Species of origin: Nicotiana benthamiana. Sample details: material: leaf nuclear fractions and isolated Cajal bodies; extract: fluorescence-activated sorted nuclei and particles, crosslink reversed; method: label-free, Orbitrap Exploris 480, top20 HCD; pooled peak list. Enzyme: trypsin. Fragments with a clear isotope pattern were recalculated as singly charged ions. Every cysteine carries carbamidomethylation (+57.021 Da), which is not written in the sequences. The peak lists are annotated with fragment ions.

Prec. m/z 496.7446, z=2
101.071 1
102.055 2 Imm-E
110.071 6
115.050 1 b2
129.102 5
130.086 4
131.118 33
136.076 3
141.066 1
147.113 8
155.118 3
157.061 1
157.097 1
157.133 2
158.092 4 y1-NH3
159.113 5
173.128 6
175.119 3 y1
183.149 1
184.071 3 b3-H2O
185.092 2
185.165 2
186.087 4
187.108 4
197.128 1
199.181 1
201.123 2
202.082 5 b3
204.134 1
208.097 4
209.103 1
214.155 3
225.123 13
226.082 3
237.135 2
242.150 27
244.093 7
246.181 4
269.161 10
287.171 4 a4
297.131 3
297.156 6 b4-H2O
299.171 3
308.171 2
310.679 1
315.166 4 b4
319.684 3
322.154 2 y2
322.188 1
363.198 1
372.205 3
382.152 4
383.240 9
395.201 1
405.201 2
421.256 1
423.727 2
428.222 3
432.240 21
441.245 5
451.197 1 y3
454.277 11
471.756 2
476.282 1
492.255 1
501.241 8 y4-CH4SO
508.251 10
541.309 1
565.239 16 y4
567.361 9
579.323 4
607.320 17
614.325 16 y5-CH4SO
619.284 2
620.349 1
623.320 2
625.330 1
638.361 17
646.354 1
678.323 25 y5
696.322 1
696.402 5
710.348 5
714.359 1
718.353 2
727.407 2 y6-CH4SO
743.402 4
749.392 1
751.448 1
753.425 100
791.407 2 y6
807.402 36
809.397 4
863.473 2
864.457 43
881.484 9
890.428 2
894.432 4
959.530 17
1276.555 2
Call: GGSIINEM[Oxidation]R
Confidence: probable
PTMs: oxidation on M8
Formula: C39H69N13O15S
Monoisotopic mass: 991.4757 Da
Matched intensity: 16%
Bonds covered: 7 of 8
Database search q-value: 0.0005
Observed mass: 991.475 Da